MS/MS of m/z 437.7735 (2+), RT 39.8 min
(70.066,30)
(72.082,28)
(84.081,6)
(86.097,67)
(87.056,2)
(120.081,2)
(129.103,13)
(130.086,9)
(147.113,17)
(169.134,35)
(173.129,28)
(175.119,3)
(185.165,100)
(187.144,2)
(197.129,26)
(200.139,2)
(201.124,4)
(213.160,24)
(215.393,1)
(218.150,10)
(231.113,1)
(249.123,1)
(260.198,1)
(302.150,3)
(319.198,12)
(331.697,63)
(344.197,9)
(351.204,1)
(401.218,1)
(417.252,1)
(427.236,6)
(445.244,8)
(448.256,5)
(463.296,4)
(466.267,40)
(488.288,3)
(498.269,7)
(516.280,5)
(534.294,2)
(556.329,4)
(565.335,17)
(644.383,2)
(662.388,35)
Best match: LVPVFTAK
Confidence in the match: 0.99
PTMs: none
Formula: C43H71N9O10
Calculated mass: 873.5324 Da
Error: +0.1 ppm
Share of listed intensity explained: 89%
Bond coverage: 6 of 7
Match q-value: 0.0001
Protein match: SsuA/THI5-like domain-containing protein (FRAAL0148, Q0RUB6)
Organism: Frankia alni
Stretches of unproven order: L1-V2
Annotated peaks: 70.066 (immonium P); 72.082 (immonium V); 84.081 (immonium K-NH3); 86.097 (immonium L/I); 120.081 (immonium F); 129.103 (y1-H2O); 130.086 (y1-NH3); 147.113 (y1); 169.134 (int. VP-CO); 185.165 (a2); 197.129 (int. VP); 200.139 (y2-H2O); 201.124 (y2-NH3); 213.160 (b2); 218.150 (y2); 231.113 (int. FT-H2O); 249.123 (int. FT); 319.198 (y3); 331.697 (y6 2+); 344.197 (int. PVF); 445.244 (int. PVFT); 448.256 (y4-H2O); 466.267 (y4); 516.280 (int. PVFTA); 565.335 (y5); 644.383 (y6-H2O); 662.388 (y6)

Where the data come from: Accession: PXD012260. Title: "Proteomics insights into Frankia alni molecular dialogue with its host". The analysed material came from Frankia alni ACN14a. Conditions of this sample: strain: ACN14a. The sample was digested using trypsin. Which instrument? Q Exactive.